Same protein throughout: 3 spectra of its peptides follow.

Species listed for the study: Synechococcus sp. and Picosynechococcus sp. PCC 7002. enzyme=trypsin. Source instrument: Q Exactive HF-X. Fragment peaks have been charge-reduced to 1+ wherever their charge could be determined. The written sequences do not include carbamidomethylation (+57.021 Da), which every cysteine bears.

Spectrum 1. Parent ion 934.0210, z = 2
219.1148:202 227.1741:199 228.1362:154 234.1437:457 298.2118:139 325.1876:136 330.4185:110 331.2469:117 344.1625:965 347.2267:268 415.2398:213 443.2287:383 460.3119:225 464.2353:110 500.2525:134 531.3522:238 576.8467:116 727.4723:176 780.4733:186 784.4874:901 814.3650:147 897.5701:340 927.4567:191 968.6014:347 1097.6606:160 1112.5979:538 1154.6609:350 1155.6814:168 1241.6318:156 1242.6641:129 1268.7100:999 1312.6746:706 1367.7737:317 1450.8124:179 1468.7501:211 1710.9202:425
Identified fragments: 1268.7100 y13 | 344.1625 internal-PVM[+15.9949] | 784.4874 y8 | 234.1437 y2 | 1710.9202 y17 | 443.2287 internal-VPVM[+15.9949] | 1154.6609 y12 | 968.6014 y10 | 897.5701 y9 | 1367.7737 y14 | 347.2267 y3 | 531.3522 y5 | 460.3119 y4 | 227.1741 internal-LI | 1450.8124 y15-64 | 727.4723 y7 | 1097.6606 y11 | 298.2118 internal-ALI | 325.1876 internal-GPVA | 500.2525 b5
Best candidate: GVPVM[+15.9949]VNGEALGPVALISK
Confidence in the match: 99%

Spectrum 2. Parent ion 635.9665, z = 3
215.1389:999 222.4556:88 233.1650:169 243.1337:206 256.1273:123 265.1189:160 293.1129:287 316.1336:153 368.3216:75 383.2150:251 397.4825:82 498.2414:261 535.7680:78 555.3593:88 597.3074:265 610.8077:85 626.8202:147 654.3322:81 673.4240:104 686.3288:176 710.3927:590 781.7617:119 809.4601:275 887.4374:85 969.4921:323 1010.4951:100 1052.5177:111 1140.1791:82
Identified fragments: 215.1389 a2 | 710.3927 y6 | 969.4921 y8 | 293.1129 internal-YE | 809.4601 y7 | 597.3074 y5 | 498.2414 y4 | 383.2150 y3 | 243.1337 b2 | 686.3288 y12^2 | 265.1189 internal-YE-28 | 316.1336 internal-PAM[+15.9949] | 256.1273 internal-SPA | 654.3322 y12-64^2
Best candidate: EIYESPAM[+15.9949]CVLVDAHR
Confidence in the match: 99%

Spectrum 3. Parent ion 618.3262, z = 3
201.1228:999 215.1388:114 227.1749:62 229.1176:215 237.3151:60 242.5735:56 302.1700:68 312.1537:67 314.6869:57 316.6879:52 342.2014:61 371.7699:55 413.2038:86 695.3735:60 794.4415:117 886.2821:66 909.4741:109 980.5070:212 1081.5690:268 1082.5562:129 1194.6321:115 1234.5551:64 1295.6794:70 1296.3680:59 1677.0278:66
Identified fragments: 201.1228 a2 | 1081.5690 y9 | 229.1176 b2 | 980.5070 y8 | 794.4415 y6 | 1194.6321 y10 | 215.1388 internal-LT | 909.4741 y7 | 1295.6794 y11 | 302.1700 internal-SLT | 695.3735 y5
Best candidate: DLESLTLTADVTQYKR
Confidence in the match: 99%

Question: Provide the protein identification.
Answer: Argininosuccinate synthase (argG, B1XN65, Picosynechococcus sp.).

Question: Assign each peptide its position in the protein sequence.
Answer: GVPVMVNGEALGPVALISK (227-245), EIYESPAMCVLVDAHR (272-287), DLESLTLTADVTQYKR (288-303).

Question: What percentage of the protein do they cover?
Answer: 13% of the sequence (51 out of 399 residues).